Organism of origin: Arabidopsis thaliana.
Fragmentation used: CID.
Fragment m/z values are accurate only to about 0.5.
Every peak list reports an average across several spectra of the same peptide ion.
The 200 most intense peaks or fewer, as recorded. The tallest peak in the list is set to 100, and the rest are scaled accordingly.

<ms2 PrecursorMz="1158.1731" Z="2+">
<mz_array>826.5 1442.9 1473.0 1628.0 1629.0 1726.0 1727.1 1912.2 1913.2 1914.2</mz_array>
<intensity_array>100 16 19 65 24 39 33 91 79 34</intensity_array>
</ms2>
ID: [iTRAQ8plex]-VWVGQNSLLSTPAVSAIIR (prob. 60%); alternatively anything else (prob. 40%)
What each peak is:
- 826.5: y8+
- 1473.0: b11-NH3+
- 1726.0: y17+
- 1727.1: y17+ 13C
- 1912.2: y18+
- 1913.2: y18+ 13C